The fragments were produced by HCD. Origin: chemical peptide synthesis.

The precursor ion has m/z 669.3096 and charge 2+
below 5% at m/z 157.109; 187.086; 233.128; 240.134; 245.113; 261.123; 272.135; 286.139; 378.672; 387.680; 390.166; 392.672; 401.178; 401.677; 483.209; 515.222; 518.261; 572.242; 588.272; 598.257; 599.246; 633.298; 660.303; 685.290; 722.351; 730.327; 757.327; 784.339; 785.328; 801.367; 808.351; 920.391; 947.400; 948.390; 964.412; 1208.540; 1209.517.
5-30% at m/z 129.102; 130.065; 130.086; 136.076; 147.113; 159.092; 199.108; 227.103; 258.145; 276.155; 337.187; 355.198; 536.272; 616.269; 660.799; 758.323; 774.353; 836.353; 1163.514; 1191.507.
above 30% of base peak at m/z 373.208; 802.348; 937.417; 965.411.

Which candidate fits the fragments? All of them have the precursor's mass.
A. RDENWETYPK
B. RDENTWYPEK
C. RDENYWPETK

Choice B (RDENTWYPEK).

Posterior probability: 99%
Ions assigned: {"373.21": "y3", "965.41": "b7", "937.42": "a7", "802.35": "b6", "227.10": "int. PE", "147.11": "y1", "616.27": "b5", "136.08": "Y immonium", "536.27": "y4", "774.35": "a6", "159.09": "W immonium", "276.16": "y2", "1191.51": "b9", "129.10": "y1-H2O", "199.11": "int. PE-CO", "130.09": "y1-NH3", "258.15": "y2-H2O", "660.80": "prec-NH3(2+)", "355.20": "y3-H2O", "1163.51": "a9", "948.39": "b7-NH3", "401.68": "b6(2+)", "401.18": "b3", "785.33": "b6-NH3", "515.22": "b4", "598.26": "b5-H2O", "660.30": "prec-H2O(2+)", "272.14": "b2", "784.34": "b6-H2O", "588.27": "a5", "390.17": "int. YPE", "518.26": "y4-H2O", "392.67": "b6-H2O(2+)", "599.25": "b5-NH3", "261.12": "int. YP", "233.13": "int. YP-CO", "947.40": "b7-H2O", "722.35": "y5", "483.21": "b7(2+)"}